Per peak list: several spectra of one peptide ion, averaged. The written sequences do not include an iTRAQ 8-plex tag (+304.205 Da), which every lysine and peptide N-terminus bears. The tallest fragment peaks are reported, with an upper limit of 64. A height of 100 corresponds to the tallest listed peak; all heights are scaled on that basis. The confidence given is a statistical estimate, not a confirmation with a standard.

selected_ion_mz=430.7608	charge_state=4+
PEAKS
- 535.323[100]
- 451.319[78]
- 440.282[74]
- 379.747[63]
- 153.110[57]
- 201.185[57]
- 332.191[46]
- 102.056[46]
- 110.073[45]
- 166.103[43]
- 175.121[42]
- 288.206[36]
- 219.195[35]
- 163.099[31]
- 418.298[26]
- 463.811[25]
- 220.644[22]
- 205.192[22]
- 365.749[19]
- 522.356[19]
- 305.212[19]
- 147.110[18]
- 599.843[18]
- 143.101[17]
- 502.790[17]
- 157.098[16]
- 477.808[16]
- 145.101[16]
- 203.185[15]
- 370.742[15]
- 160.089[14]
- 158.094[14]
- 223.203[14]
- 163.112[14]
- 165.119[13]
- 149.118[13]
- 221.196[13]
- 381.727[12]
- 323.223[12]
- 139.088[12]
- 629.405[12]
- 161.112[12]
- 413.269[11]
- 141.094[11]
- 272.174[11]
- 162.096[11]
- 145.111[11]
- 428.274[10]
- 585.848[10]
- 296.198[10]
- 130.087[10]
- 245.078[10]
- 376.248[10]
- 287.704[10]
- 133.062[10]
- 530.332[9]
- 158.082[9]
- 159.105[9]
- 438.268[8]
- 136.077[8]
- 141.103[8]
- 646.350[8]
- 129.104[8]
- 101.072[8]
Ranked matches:
- LRPSPVDEAK 99%
Theoretical neutral mass: 1719.0140 Da
Bonds covered: 8 of 9
Protein match: Phosphoenolpyruvate carboxylase (ppc, P00864)
Species: Escherichia coli
Ions assigned: 535.323: b7 2+, 451.319: y1, 379.747: b4 2+, 102.056: Imm-E, 418.298: b1, 522.356: y2, 305.212: whole tag, 599.843: b8 2+, 477.808: b6 2+, 370.742: b4-H2O 2+, 428.274: b5 2+, 287.704: b2 2+

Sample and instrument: The sample is from Escherichia coli. Ions fragmented via HCD.